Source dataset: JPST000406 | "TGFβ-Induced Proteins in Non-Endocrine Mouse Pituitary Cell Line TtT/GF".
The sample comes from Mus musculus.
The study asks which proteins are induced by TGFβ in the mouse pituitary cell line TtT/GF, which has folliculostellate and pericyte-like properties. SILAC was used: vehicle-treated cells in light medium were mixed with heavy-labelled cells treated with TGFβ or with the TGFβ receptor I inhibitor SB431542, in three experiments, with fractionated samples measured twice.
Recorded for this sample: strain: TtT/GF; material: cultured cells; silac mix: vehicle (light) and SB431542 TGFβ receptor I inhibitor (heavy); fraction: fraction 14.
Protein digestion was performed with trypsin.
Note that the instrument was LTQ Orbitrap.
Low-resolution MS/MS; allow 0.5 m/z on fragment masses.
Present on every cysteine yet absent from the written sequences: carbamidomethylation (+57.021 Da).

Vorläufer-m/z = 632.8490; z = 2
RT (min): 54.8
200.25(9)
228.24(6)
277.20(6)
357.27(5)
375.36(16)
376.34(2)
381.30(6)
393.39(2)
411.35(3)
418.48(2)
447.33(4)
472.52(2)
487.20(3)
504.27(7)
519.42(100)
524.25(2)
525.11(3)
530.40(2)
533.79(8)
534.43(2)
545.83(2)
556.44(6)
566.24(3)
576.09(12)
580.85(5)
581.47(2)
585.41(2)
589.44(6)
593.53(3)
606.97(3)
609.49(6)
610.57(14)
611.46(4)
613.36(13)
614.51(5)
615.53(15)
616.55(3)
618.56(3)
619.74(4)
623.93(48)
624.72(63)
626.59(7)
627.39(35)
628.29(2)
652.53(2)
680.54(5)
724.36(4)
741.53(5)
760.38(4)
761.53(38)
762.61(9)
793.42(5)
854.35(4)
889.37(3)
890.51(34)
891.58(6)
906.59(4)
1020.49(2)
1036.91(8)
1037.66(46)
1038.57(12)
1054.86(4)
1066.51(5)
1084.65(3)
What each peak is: 519.42: y8^2+ | 624.72: p-NH3^2+ | 623.93: p-H2O^2+ | 1037.66: y8 | 761.53: y6 | 627.39: y5 | 890.51: y7 | 375.36: b3 | 1038.57: y8 isotope | 576.09: y9^2+ | 762.61: y6 isotope | 200.25: a2 | 504.27: b4 | 891.58: y7 isotope | 381.30: y6^2+ | 228.24: b2 | 357.27: b3-H2O | 487.20: b4-NH3 | 1084.65: b9 | 530.40: y4 | 376.34: b3 isotope | 628.29: y5 isotope
Proposed sequence: NIFEK(+6.02)PFMAR(+6.02) [99%]
Chemical formula: C46[13C]12H89N15O14S
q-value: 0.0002
Source protein: Lactadherin (Mfge8, P21956)
Residues: 432-441
Taxon: Mus musculus